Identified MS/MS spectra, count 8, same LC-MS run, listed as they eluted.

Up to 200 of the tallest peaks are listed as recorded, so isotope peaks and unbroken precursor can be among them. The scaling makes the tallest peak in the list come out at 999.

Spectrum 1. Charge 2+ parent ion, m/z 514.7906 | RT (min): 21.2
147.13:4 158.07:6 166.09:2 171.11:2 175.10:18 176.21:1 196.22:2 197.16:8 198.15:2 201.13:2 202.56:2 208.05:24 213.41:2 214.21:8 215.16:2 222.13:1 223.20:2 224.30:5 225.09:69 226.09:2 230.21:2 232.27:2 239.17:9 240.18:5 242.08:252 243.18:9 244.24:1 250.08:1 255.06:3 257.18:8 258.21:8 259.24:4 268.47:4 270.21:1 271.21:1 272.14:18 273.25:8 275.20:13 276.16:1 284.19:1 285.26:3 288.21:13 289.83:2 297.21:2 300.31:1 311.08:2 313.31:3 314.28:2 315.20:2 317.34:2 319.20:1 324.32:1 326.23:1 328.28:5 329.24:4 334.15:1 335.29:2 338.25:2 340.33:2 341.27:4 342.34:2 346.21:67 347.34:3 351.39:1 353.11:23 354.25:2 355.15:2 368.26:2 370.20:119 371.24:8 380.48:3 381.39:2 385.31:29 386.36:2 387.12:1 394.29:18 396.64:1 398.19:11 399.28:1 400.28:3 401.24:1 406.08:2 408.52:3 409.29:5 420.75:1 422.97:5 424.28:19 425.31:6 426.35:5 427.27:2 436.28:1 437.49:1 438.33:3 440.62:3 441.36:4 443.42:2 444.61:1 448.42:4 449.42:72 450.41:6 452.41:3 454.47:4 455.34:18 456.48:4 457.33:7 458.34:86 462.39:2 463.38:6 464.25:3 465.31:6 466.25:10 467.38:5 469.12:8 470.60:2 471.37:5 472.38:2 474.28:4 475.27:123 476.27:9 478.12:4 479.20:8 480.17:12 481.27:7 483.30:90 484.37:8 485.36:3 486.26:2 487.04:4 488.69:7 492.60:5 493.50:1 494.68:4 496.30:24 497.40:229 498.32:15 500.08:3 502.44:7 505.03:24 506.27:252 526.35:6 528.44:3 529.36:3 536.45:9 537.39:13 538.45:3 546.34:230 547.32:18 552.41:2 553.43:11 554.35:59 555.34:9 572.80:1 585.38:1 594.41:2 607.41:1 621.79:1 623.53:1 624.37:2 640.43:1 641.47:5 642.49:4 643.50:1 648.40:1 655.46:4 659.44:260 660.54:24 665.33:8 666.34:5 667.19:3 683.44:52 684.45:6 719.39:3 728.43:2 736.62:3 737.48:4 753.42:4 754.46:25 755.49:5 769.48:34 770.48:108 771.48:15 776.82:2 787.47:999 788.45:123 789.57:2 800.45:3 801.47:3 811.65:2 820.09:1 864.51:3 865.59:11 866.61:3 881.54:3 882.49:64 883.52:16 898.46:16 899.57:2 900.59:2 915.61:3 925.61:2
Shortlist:
1. LQQLAEAQK (almost certain, 99%)
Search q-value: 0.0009
Observed mass: 1027.567 Da
Identified fragments:
346.21  y3
475.27  y4
546.34  y5
659.44  y6
787.47  y7
242.08  b2
370.20  b3
483.30  b4
554.35  b5
683.44  b6
754.46  b7
882.49  b8
769.48  y7-18
770.48  y7-17
385.31  y7-18(2+)
449.42  y8-18(2+)
225.09  b2-17
353.11  b3-17
458.34  y8(2+) or y4-17
354.25  b3-17 13C
371.24  b3 13C
476.27  y4 13C
484.37  b4 13C
547.32  y5 13C
555.34  b5 13C
660.54  y6 13C
684.45  b6 13C
755.49  b7 13C
771.48  y7-17 13C
788.45  y7 13C
883.52  b8 13C

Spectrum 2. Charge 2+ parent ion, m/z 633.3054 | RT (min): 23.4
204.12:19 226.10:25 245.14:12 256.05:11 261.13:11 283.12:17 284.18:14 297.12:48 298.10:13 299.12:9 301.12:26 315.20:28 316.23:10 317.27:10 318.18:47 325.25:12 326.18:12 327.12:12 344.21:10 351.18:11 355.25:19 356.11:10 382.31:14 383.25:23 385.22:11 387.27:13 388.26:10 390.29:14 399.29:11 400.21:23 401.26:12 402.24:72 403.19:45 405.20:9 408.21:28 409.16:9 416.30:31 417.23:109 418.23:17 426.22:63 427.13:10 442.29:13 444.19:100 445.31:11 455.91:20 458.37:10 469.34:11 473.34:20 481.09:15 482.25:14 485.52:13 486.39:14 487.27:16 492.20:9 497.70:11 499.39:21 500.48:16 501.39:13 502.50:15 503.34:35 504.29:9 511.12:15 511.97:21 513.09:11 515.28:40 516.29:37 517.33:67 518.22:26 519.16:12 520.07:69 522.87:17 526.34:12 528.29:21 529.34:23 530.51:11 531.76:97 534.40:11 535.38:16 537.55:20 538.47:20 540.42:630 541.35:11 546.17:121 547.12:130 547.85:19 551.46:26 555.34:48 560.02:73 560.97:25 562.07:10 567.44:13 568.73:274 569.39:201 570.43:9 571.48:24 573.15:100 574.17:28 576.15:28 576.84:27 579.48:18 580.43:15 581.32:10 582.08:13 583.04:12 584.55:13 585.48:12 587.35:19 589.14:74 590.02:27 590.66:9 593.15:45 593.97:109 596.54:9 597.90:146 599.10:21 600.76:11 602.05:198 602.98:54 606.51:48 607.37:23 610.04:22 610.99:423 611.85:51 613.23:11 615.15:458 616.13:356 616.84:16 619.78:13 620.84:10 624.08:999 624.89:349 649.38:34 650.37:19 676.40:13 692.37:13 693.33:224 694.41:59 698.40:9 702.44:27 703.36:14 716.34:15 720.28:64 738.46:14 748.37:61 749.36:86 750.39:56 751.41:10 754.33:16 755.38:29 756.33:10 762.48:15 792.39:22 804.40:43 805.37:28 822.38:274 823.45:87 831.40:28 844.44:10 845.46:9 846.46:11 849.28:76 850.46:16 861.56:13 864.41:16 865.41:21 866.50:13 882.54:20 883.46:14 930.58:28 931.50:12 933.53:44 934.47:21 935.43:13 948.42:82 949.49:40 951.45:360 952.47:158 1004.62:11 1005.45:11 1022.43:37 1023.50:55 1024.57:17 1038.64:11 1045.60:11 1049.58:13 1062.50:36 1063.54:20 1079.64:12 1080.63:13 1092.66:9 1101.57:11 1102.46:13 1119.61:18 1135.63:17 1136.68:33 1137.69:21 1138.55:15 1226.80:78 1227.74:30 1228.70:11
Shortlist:
1. ADKEEFEVNGK (almost certain, 99%)
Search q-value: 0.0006
Observed mass: 1264.596 Da
Identified fragments:
318.18  y3
417.23  y4
546.17  y5
693.33  y6
822.38  y7
951.45  y8
540.42  y9(2+)
597.90  y10(2+)
315.20  b3
444.19  b4
573.15  b5
720.28  b6
849.28  b7
948.42  b8
301.12  y3-17
400.21  y4-17
528.29  y5-18
529.34  y5-17
804.40  y7-18
297.12  b3-18
426.22  b4-18
831.40  b7-18
624.08  precursor-18(2+)
418.23  y4 13C
445.31  b4 13C
574.17  b5 13C
694.41  y6 13C
823.45  y7 13C
850.46  b7 13C
949.49  b8 13C
952.47  y8 13C

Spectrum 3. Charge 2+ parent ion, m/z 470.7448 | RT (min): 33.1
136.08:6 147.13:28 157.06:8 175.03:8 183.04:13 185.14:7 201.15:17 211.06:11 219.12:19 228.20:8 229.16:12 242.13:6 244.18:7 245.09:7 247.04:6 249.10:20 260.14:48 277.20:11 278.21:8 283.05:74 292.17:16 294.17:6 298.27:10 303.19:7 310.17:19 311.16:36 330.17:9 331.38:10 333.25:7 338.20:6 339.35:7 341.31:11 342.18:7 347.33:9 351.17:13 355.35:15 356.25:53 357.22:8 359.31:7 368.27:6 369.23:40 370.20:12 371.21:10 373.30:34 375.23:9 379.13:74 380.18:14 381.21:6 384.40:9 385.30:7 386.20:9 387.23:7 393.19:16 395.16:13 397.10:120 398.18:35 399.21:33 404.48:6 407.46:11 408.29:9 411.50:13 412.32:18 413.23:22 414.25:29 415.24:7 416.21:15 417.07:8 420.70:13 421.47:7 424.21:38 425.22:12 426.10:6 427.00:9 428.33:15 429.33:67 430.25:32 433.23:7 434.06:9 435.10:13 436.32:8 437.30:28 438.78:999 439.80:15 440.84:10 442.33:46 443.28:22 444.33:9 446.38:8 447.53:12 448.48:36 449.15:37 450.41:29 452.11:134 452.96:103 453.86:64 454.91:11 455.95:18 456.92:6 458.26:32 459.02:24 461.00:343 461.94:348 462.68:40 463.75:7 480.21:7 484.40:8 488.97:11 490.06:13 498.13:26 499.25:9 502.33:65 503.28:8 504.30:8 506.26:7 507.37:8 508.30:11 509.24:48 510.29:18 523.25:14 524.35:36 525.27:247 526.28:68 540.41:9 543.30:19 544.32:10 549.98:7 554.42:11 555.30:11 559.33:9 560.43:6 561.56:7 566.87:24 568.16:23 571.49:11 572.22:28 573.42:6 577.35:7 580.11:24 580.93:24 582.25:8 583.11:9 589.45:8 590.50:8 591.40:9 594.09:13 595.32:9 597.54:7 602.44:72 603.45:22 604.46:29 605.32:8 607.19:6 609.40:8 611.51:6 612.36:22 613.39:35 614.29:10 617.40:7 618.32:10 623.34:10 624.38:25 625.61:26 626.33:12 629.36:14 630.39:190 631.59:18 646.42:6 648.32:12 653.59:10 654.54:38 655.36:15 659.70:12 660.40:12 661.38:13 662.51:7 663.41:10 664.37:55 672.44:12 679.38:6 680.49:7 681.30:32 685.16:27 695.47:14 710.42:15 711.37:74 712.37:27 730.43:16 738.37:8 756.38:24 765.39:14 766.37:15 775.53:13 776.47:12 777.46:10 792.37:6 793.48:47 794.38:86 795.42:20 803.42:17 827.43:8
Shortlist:
1. M[Oxidation]YQELLK (almost certain, 99%)
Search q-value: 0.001
Observed mass: 939.475 Da
Identified fragments:
147.13  y1
260.14  y2
373.30  y3
502.33  y4
630.39  y5
793.48  y6
397.10  y6(2+)
311.16  b2
568.16  b4
681.30  b5
794.38  b6
356.25  y3-17
612.36  y5-18
613.39  y5-17
283.05  a2
461.94  precursor-18(2+)
357.22  y3-17 13C
503.28  y4 13C
614.29  y5-17 13C
795.42  b6 13C

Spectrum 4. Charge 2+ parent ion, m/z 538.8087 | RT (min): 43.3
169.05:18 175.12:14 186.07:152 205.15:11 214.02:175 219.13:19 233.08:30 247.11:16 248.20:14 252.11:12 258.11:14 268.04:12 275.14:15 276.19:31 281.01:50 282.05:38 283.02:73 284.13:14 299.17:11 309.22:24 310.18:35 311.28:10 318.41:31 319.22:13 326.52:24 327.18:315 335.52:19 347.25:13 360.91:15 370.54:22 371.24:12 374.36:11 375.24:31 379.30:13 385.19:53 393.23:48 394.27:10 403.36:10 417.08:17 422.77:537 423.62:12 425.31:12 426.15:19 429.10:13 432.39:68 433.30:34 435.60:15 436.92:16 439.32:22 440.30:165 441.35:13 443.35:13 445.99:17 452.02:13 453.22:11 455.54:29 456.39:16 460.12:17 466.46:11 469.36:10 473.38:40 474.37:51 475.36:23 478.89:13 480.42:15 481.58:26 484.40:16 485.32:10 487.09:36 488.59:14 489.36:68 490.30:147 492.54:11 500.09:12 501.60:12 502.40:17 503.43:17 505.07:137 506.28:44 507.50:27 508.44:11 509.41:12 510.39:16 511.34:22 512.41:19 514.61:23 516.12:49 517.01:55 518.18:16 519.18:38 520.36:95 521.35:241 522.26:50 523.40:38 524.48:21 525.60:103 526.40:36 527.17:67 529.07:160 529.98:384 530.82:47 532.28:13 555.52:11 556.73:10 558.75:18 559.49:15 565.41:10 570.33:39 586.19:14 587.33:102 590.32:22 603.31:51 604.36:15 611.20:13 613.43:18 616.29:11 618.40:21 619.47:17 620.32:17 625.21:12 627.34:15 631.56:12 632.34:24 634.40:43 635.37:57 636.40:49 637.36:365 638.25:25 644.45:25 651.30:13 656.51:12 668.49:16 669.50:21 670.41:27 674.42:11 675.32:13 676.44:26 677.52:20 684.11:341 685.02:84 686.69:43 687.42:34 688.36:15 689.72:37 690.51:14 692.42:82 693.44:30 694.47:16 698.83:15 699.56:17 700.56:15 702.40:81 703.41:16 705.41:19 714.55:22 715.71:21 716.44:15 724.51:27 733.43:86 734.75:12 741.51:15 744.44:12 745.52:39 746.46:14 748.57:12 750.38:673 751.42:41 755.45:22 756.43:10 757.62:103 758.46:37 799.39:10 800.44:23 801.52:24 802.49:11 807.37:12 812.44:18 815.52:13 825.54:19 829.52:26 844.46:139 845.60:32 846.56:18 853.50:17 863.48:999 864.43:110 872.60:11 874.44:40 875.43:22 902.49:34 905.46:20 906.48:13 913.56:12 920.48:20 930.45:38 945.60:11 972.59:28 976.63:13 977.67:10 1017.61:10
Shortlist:
1. NVIIFGNATK (almost certain, 99%)
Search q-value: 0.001
Observed mass: 1075.603 Da
Identified fragments:
490.30  y5
637.36  y6
750.38  y7
863.48  y8
214.02  b2
327.18  b3
440.30  b4
587.33  b5
644.45  b6
829.52  b8
930.45  b9
733.43  y7-17
309.22  b3-18
310.18  b3-17
570.33  b5-17
186.07  a2
529.98  precursor-18(2+)
441.35  b4 13C
638.25  y6 13C
751.42  y7 13C
864.43  y8 13C

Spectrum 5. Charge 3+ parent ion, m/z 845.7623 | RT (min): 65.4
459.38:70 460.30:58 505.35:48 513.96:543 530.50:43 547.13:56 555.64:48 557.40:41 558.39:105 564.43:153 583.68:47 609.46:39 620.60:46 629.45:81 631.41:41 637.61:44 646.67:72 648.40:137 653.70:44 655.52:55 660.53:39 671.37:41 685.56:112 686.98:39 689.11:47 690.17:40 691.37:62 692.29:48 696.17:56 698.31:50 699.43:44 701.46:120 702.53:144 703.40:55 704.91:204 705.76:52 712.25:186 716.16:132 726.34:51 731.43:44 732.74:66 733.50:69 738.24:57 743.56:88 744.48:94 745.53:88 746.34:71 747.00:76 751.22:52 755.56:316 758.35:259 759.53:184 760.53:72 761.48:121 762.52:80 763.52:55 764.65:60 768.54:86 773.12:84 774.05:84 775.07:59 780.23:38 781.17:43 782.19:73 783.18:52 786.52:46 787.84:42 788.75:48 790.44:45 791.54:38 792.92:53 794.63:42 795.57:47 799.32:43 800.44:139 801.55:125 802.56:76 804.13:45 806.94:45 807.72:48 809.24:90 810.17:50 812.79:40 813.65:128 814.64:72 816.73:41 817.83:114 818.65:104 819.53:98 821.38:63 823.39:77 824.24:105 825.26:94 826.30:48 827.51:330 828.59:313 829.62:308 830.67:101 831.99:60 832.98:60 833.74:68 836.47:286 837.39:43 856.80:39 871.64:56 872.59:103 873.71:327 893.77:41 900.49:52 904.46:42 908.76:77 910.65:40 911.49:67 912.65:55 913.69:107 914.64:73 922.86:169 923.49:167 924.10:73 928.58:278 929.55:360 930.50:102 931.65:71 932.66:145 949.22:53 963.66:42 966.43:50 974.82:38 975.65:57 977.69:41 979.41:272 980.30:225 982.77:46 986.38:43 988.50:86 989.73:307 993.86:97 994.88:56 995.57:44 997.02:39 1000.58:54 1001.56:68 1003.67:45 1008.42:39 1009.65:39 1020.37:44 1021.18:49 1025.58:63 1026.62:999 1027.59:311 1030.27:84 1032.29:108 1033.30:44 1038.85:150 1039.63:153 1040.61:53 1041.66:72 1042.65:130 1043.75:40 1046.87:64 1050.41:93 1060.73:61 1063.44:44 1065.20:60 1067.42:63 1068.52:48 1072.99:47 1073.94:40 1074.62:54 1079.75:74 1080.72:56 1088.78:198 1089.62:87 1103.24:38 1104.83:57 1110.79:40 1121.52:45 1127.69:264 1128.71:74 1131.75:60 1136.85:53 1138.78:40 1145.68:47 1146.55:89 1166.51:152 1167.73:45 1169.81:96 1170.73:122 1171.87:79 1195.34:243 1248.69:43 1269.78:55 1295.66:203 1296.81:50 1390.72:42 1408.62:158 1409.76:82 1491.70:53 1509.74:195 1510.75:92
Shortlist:
1. GFALASYDQNVEITPEGNAVVNVK (almost certain, 99%)
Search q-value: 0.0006
Observed mass: 2534.265 Da
Identified fragments:
459.38  y4
558.39  y5
629.45  y6
743.56  y7
800.44  y8
929.55  y9
1026.62  y10
513.96  y10(2+)
1127.69  y11
564.43  y11(2+)
685.56  y13(2+)
913.69  y17(2+)
1295.66  b12
648.40  b12(2+)
1408.62  b13
704.91  b13(2+)
1509.74  b14
755.56  b14(2+)
989.73  b19(2+)
1088.78  b21(2+)
1195.34  b23(2+)
1038.85  y19(2+) or b20(2+)
1166.51  b11 or y22(2+)
930.50  y9 13C
1027.59  y10 13C
1128.71  y11 13C
1296.81  b12 13C
1409.76  b13 13C
1510.75  b14 13C

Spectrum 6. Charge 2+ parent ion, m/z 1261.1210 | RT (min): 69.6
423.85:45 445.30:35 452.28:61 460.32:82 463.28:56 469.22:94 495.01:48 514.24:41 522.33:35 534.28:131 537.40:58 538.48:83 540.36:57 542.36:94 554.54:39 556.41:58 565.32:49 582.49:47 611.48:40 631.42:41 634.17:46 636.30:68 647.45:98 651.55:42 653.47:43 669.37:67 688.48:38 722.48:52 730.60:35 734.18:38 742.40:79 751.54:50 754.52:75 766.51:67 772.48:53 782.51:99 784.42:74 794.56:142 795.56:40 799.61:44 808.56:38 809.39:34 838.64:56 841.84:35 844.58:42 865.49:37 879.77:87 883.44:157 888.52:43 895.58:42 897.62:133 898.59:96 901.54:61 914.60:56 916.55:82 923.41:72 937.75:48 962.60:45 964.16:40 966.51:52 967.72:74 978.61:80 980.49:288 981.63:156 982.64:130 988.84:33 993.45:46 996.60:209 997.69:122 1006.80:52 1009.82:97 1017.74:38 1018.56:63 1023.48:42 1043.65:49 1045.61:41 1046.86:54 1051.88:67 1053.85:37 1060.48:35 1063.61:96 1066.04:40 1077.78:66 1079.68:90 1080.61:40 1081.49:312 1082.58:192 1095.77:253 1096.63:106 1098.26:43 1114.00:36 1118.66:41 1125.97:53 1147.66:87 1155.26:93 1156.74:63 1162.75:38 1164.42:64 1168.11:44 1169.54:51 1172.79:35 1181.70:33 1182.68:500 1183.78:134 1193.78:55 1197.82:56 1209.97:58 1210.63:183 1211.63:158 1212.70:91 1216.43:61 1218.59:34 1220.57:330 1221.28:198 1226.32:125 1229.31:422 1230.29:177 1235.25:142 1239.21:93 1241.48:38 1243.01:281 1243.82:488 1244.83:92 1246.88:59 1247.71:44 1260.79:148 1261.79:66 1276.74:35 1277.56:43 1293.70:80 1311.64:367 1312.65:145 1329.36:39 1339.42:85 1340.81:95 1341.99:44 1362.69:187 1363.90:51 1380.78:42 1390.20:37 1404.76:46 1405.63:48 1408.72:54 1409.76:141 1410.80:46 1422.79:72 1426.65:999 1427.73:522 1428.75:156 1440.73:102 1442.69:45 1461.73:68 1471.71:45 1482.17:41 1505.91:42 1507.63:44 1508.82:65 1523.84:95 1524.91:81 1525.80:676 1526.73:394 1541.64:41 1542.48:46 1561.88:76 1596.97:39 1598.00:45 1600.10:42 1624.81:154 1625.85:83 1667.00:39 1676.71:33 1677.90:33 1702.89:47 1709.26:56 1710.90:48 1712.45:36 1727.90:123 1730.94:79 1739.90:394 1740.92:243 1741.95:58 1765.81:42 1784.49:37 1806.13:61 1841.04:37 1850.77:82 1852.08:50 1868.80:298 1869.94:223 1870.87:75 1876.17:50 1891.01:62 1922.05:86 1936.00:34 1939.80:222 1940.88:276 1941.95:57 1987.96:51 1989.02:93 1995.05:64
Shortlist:
1. IGGQILAEDVVDETTGEM[Oxidation]LASAGTK (almost certain, 99%)
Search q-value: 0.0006
Observed mass: 2520.227 Da
Identified fragments:
463.28  y5
534.28  y6
647.45  y7
794.56  y8
923.41  y9
980.49  y10
1081.49  y11
1182.68  y12
1311.64  y13
1426.65  y14
1525.80  y15
1624.81  y16
1739.90  y17
1868.80  y18
1939.80  y19
1147.66  y22(2+)
469.22  b5
582.49  b6
653.47  b7
782.51  b8
897.62  b9
996.60  b10
1095.77  b11
1210.63  b12
1440.73  b14
1727.90  b17
1987.96  b19
445.30  y5-18
1063.61  y11-18
1293.70  y13-18
1408.72  y14-18
1850.77  y18-18
452.28  b5-17
565.32  b6-17
636.30  b7-17
978.61  b10-18
1422.79  b14-18
1523.84  b15-18
1710.90  b17-17
795.56  y8 13C
898.59  b9 13C
981.63  y10 13C
997.69  b10 13C
1082.58  y11 13C
1096.63  b11 13C
1183.78  y12 13C
1211.63  b12 13C
1312.65  y13 13C
1427.73  y14 13C
1524.91  b15-18 13C
1526.73  y15 13C
1625.85  y16 13C
1740.92  y17 13C
1869.94  y18 13C
1940.88  y19 13C

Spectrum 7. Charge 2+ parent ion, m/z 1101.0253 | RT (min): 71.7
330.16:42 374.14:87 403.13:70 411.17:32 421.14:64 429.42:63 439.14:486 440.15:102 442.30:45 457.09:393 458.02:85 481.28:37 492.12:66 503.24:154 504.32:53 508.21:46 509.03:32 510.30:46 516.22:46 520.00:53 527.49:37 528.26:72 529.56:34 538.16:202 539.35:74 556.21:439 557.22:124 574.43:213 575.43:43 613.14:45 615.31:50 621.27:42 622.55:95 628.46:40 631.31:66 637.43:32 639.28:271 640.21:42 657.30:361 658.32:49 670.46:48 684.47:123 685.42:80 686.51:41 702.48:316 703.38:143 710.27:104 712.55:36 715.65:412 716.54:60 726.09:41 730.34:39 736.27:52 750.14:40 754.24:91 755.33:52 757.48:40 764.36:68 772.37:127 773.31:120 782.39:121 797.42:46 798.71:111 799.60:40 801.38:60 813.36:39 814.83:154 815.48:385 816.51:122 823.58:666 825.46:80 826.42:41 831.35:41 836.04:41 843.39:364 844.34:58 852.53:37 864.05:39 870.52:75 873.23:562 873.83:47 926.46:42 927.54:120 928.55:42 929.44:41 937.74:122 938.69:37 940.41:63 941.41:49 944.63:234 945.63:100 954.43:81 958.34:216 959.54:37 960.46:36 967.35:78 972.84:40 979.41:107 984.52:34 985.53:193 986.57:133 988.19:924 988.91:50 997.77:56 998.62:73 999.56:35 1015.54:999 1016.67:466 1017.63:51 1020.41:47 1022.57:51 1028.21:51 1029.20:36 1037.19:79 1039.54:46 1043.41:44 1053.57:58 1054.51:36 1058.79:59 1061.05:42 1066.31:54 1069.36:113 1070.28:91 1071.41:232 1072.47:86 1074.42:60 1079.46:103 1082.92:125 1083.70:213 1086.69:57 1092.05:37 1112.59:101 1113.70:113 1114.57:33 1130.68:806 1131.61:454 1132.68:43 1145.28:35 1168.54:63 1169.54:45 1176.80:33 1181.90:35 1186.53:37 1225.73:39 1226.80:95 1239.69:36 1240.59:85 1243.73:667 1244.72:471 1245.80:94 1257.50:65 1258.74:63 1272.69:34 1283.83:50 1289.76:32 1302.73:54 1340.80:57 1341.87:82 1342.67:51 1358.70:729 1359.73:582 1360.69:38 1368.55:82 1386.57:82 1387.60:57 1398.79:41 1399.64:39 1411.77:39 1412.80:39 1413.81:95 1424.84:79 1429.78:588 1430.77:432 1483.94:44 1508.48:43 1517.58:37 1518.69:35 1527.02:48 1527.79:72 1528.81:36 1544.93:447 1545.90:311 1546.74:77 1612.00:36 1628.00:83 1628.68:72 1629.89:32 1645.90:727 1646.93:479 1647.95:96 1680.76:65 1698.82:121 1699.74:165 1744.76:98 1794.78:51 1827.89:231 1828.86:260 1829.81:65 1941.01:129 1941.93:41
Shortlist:
1. [Gln->pyro-Glu]-QDTEVTDADIDAEIKAELNK (almost certain, 99%)
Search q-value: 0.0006
Observed mass: 2200.036 Da
Identified fragments:
374.14  y3
503.24  y4
574.43  y5
702.48  y6
815.48  y7
944.63  y8
1015.54  y9
1130.68  y10
1243.73  y11
622.55  y11(2+)
1358.70  y12
1429.78  y13
715.65  y13(2+)
1544.93  y14
1645.90  y15
823.58  y15(2+)
873.23  y16(2+)
937.74  y17(2+)
988.19  y18(2+)
457.09  b4
556.21  b5
657.30  b6
772.37  b7
843.39  b8
958.34  b9
1071.41  b10
1186.53  b11
1257.50  b12
1386.57  b13
1698.82  b16
1827.89  b17
1941.01  b18
684.47  y6-18
927.54  y8-17
998.62  y9-17
1112.59  y10-18
1225.73  y11-18
1340.80  y12-18
1411.77  y13-18
1412.80  y13-17
1527.79  y14-17
439.14  b4-18
538.16  b5-18
639.28  b6-18
754.24  b7-18
940.41  b9-18
1168.54  b11-18
1240.59  b12-17
1368.55  b13-18
1680.76  b16-18
528.26  a5
458.02  b4 13C
504.32  y4 13C
557.22  b5 13C
575.43  y5 13C
658.32  b6 13C
703.38  y6 13C
816.51  y7 13C
844.34  b8 13C
928.55  y8-17 13C
945.63  y8 13C
959.54  b9 13C
999.56  y9-17 13C
1016.67  y9 13C
1072.47  b10 13C
1131.61  y10 13C
1244.72  y11 13C
1359.73  y12 13C
1387.60  b13 13C
1430.77  y13 13C
1528.81  y14-17 13C
1545.90  y14 13C
1646.93  y15 13C
1828.86  b17 13C
1941.93  b18 13C

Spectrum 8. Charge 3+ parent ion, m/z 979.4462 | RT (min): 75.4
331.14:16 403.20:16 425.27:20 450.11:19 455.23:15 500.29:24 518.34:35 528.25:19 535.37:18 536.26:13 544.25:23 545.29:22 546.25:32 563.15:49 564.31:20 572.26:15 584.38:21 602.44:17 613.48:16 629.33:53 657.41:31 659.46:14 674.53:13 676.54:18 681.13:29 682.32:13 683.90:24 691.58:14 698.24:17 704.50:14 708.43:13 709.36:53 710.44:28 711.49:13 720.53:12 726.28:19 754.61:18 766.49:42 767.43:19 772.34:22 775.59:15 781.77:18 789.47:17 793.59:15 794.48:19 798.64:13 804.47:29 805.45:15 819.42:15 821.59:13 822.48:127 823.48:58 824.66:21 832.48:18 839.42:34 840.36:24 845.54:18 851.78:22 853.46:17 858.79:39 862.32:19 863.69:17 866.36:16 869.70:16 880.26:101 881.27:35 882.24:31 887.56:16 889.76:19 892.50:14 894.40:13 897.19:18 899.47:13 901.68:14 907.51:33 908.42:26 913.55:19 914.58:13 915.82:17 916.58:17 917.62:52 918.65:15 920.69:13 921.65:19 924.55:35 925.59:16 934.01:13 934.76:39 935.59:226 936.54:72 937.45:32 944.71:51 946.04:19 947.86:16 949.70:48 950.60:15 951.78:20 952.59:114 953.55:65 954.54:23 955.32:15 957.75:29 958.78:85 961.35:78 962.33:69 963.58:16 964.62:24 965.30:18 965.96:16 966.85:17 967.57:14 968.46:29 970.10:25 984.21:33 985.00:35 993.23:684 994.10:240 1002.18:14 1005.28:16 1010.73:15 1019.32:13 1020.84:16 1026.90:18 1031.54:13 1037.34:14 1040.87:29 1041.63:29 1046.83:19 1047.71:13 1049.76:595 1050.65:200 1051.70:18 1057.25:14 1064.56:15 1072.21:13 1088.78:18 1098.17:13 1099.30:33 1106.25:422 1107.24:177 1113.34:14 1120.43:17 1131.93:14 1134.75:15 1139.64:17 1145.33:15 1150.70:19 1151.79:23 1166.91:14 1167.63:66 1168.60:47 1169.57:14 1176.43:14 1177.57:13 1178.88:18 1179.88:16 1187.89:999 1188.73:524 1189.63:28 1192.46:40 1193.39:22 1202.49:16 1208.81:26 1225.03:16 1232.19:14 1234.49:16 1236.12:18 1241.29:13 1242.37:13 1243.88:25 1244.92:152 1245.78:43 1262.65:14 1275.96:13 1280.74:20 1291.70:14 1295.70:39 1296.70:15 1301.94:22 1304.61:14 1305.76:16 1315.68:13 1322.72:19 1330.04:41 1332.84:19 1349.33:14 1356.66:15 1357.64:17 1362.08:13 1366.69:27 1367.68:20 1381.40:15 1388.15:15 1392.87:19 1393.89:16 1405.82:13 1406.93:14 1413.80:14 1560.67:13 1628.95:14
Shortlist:
1. YDGNIYLIPEDNYAQWTNHGFSYR (almost certain, 99%)
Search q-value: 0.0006
Observed mass: 2935.317 Da
Identified fragments:
425.27  y3
629.33  y5
766.49  y6
1167.63  y9
1295.70  y10
1366.69  y11
944.71  y15(2+)
993.23  y16(2+)
1049.76  y17(2+)
1106.25  y18(2+)
1187.89  y19(2+)
563.15  b5
839.42  b7
952.59  b8
546.25  b5-17
709.36  b6-17
822.48  y13(2+) or b7-17
880.26  y14(2+) or y7
935.59  b8-17 or y15-18(2+)
564.31  b5 13C
710.44  b6-17 13C
767.43  y6 13C
953.55  b8 13C
1168.60  y9 13C
1296.70  y10 13C
1367.68  y11 13C

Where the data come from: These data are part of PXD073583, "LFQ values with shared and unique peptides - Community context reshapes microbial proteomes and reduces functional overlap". Proteins were subjected to digestion with trypsin. The fragmentation method was CID. Low-resolution MS/MS; allow 0.5 m/z on fragment masses.